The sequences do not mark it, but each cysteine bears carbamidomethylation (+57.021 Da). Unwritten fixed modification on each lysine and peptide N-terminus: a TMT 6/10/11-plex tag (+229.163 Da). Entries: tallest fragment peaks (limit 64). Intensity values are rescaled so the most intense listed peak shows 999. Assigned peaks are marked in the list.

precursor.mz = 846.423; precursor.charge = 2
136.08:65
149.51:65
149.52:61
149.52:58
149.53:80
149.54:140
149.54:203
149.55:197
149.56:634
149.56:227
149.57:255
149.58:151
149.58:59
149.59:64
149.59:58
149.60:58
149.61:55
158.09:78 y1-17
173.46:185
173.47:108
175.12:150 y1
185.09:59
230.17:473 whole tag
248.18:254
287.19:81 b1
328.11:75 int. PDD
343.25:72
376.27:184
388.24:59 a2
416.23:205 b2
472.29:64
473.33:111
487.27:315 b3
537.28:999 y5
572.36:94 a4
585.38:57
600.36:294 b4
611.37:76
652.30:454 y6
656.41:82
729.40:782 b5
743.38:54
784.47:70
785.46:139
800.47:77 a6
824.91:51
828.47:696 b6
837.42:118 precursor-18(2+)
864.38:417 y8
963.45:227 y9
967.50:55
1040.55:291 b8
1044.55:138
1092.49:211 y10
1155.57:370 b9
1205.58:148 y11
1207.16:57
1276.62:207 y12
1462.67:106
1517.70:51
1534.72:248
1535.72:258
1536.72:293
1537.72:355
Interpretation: GEAIEVPDDFGTGR - 99%
Modified residues: only the fixed ones
Calculated mass: 1690.8365 Da
Explained intensity: 55%
Bond coverage: 9 of 13
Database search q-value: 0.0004
Protein match: Uncharacterized protein (CTHT_0053710, G0SBI6)
Position in protein: 1465-1478
Taxon: Chaetomium thermophilum
Measured neutral mass: 1690.831 Da

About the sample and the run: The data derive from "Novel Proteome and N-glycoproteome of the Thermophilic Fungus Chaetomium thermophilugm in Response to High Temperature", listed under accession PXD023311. Sample: Thermochaetoides thermophila. Sample details: strain: CGMCC 3.17990; material: mycelium; medium: CCM medium; time: 3 days growth; temperature: 30, 50 and 55 °C mixed in one TMT set; fraction: 2. The digest was prepared with trypsin. Acquired on Q Exactive Plus with HCD.